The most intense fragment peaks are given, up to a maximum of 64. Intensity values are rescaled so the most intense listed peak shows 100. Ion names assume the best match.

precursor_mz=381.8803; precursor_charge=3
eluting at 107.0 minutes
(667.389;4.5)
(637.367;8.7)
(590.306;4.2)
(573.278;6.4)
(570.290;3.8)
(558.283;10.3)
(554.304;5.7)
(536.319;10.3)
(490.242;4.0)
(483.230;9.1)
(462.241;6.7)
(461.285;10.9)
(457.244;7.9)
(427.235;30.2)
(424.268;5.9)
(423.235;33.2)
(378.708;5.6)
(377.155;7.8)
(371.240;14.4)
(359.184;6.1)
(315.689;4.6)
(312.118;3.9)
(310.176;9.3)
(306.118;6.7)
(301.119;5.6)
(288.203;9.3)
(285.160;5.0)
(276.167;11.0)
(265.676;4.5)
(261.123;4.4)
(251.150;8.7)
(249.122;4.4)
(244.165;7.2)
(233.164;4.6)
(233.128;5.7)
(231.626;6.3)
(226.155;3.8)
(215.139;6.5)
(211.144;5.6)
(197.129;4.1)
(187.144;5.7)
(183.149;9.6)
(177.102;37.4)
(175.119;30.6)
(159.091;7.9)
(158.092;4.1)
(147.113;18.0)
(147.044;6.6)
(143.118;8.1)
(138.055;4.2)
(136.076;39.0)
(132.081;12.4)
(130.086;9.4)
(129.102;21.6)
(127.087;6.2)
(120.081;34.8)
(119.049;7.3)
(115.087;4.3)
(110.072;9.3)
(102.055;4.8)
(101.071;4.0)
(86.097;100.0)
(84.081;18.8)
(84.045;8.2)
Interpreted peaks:
ion	m/z
y1 +R	175.119
y2 +T	276.167
y3 +F	423.235
y4 +L	536.319
y5 +T	637.367
b3-NH3	306.118
b4-NH3	377.155
b5-NH3	490.242
b6-H2O	590.306
a1	101.071
a2	158.092
immonium Q-NH3	84.045
immonium L/I	86.097
immonium H	110.072
immonium F	120.081
Candidates, best first:
  QGHALTLFTR (confidence 0.99)
Modified residues: none
Chemical formula: C51H82N16O14
Calculated mass: 1142.6196 Da
Order taken from the database: Q1-L5

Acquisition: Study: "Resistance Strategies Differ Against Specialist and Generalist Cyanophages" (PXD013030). Recorded for this sample: organism: Synechococcus; treatment: uninfected. The protease used was trypsin. Data were collected with HCD fragmentation on Q Exactive.